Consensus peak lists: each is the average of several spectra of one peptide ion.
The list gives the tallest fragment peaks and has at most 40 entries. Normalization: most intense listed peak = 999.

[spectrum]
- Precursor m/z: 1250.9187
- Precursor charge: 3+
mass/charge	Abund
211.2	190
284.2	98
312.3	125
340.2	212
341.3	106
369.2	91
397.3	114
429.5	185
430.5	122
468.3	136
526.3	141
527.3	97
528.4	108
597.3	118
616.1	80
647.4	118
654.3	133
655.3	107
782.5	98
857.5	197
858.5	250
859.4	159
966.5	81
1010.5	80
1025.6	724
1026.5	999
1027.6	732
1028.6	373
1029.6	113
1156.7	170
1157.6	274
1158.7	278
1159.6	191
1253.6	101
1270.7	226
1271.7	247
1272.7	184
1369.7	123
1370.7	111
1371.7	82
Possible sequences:
* ADPLEQGAGDQGLMFGYATN(deam)ETDVLMPAPITYAHR (prob. 90%)
Formula: C164H248N42O55S2
Bond coverage: 10 of 34
Taxon: Escherichia coli
Stretches of unproven order: A1-P3, G7-A8, G9-L25, P27-A28, P29-I30, T31-A33, H34-R35
Fragment annotation:
mz,ion
284.2,b3
312.3,y2
397.3,b4
429.5,y7 2+
526.3,b5
528.4,y4-H2O
647.4,y5
654.3,b6
782.5,b8
857.5,y7
1010.5,b20-H2O 2+
1025.6,y9
1156.7,y10

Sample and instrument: The origin of the sample is Escherichia coli. These are HCD spectra. Low-resolution MS/MS; allow 0.5 m/z on fragment masses.